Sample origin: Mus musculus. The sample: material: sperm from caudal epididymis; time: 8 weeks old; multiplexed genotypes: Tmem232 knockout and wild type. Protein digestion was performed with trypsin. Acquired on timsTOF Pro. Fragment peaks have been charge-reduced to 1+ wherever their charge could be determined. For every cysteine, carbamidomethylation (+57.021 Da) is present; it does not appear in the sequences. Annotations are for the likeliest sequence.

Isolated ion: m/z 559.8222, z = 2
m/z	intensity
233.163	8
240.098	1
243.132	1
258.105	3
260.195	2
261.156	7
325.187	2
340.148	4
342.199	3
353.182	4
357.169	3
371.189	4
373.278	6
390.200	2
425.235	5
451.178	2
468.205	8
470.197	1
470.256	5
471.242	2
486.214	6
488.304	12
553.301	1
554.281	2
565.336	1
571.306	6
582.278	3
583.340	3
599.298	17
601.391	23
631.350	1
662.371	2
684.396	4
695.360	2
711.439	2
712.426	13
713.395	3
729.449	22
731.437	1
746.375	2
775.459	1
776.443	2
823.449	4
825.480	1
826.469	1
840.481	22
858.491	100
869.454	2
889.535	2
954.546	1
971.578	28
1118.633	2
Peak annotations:
- a2, 233.163
- int LE, 243.132
- y2, 260.195
- b2, 261.156
- int LDL, 342.199
- int LEQ-H2O, 353.182
- int LEQ, 371.189
- y3, 373.278
- b3, 390.200
- int QLDL, 470.256
- y4, 488.304
- y5, 601.391
- b5, 631.350
- y6-H2O, 711.439
- y6-NH3, 712.426
- y6, 729.449
- b6, 746.375
- y7-H2O, 840.481
- y7, 858.491
- b8-H2O, 954.546
- y8, 971.578
Potential peptides: {"FLEQLDLIK": 0.99}
Precursor error: -7.6 ppm; Share of listed intensity explained: 74%; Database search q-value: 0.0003; Taxon: Mus musculus